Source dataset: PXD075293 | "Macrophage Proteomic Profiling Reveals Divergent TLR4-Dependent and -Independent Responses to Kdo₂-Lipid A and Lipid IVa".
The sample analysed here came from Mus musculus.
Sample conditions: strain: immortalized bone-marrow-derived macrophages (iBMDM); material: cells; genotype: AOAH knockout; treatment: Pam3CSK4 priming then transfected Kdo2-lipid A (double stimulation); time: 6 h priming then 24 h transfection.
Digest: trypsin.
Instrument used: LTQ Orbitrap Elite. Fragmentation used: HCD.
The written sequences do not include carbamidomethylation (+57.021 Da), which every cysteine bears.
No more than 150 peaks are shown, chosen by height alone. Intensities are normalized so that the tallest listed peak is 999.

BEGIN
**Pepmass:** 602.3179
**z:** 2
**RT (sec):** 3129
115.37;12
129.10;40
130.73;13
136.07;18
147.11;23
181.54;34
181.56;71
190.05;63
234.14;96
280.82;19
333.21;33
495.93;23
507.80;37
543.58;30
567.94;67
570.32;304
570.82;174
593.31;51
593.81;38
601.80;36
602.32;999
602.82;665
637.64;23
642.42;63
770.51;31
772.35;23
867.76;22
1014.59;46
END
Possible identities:
#1 (+42.01)-M(+15.99)EDKPLVVSK 99%
Chemical formula: C52H90N12O18S; Mass error: -0.4 ppm; Matched intensity: 88%; Bond coverage: 7 of 9; Measured neutral mass: 1202.621 Da; Order not fixed by the main ion series: E2-D3, P5-L6
Peak labels:
129.10	y1-18
147.11	y1
190.05	b1
234.14	y2
333.21	y3
507.80	y9^2
570.32	precursor-64^2
570.82	precursor-64^2 iso1
593.31	precursor-18^2
593.81	precursor-18^2 iso1
602.32	precursor^2
602.82	precursor^2 iso1
642.42	y6
770.51	y7
772.35	b6
1014.59	y9